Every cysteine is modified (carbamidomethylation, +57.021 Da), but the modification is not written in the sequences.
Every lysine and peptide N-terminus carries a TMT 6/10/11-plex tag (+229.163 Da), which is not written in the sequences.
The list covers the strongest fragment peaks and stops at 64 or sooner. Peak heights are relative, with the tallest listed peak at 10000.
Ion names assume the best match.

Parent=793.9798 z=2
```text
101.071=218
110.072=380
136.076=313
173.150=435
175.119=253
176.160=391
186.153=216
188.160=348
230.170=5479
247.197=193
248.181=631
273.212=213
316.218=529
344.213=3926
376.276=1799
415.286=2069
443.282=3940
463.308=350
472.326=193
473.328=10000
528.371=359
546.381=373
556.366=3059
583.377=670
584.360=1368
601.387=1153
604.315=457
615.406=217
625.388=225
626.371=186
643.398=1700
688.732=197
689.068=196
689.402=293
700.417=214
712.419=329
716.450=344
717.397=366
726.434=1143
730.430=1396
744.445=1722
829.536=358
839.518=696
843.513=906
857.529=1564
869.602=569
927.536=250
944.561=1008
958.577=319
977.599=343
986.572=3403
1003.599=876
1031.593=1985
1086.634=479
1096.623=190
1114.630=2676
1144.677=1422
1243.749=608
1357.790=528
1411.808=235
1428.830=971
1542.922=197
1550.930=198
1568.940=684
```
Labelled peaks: 473.328 (y2); 230.170 (cleaved tag); 443.282 (b2); 344.213 (b1); 986.572 (b7); 556.366 (b3); 1114.630 (b8); 415.286 (a2); 1031.593 (y7); 376.276 (y1); 744.445 (b5); 643.398 (b4); 857.529 (b6); 1144.677 (y8); 730.430 (y4); 584.360 (y3-NH3); 601.387 (y3); 726.434 (b5-H2O); 944.561 (y6); 843.513 (y5); 839.518 (b6-H2O); 583.377 (y3-H2O); 1243.749 (y9); 316.218 (a1); 1086.634 (a8); 528.371 (a3); 829.536 (a6); 716.450 (a5); 712.419 (y4-H2O); 958.577 (a7); 927.536 (y6-NH3); 625.388 (b4-H2O); 101.071 (Imm-Q); 615.406 (a4); 1096.623 (b8-H2O); 626.371 (b4-NH3)
Candidate: NVLSTLEQPK
Conf.: 99%
Mods: only the fixed ones
Chemical formula: C65[13C]8H125N15[15N]2O21
Calculated mass: 1585.9445 Da
Bond coverage: 9 of 9
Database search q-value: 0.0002
Observed mass: 1585.945 Da

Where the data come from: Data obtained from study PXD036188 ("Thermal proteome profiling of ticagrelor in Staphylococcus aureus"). The sample analysed here came from Staphylococcus aureus. Recorded for this sample: tmt mix: ticagrelor doses and temperatures (2D thermal proteome profiling). Protease for the digest: trypsin. Mass spectrometer: Q Exactive.